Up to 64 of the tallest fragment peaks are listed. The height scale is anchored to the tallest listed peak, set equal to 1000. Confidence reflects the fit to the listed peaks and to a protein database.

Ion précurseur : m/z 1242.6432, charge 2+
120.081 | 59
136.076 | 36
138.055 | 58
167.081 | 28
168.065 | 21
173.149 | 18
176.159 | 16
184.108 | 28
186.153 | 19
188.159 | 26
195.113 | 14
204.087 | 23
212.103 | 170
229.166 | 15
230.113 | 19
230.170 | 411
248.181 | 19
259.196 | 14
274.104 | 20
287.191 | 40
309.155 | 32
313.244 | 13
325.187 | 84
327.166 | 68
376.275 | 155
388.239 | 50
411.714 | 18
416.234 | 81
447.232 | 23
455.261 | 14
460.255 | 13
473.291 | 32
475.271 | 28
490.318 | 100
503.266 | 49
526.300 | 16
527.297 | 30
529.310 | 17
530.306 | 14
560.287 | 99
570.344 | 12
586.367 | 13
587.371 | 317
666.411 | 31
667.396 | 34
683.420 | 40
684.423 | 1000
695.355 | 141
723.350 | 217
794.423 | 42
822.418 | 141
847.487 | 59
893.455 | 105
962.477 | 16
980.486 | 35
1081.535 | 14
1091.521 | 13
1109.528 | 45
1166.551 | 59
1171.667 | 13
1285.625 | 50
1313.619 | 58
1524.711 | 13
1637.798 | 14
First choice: [TMT6plex]-GESGYVASEGFPNLYPPNK[TMT6plex] 99%
Modified residues: a TMT 6/10/11-plex tag on the N-terminus and a TMT 6/10/11-plex tag on K19
Chemical formula: C108[13C]8H172N24[15N]2O34
Mass error: -0.8 ppm
Explained intensity: 88%
Backbone bonds with an ion: 17 of 18
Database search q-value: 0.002
From protein: Procollagen C-endopeptidase enhancer 1 (PCOLCE, Q15113)
Location: 43-61
Precursor neutral mass: 2483.272 Da
Order not fixed by the main ion series: P12-N13
Peaks accounted for:
120.081	F immonium
136.076	Y immonium
184.108	PN-CO internal
195.113	PP internal
212.103	PN internal
230.170	tag ion
259.196	a1
274.104	ESG internal
287.191	b1
309.155	PPN internal
325.187	PNL internal
376.275	y1
388.239	a2
416.234	b2
473.291	y2-NH3
475.271	a3
490.318	y2
503.266	b3
560.287	b4
570.344	y3-NH3
587.371	y3
666.411	y4-H2O
667.396	y4-NH3
684.423	y4
695.355	a5
723.350	b5
794.423	a6
822.418	b6
847.487	y5
893.455	b7
962.477	b8-H2O
980.486	b8
1081.535	a9
1091.521	b9-H2O
1109.528	b9
1166.551	b10
1171.667	y8
1285.625	a11
1313.619	b11
1524.711	b13
1637.798	b14

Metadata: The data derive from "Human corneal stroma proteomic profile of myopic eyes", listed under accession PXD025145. The sample analysed here came from Homo sapiens. Recorded for this sample: run type: fraction series; material: corneal stroma tissue (surgical lenticule); clinical group: myopia; tmt channels: low myopia (3 pools) and high myopia (3 pools); fraction: fraction 8. Peptides were generated by digestion with trypsin. The peptide ions were fragmented by HCD; the mass spectrometer was Q Exactive.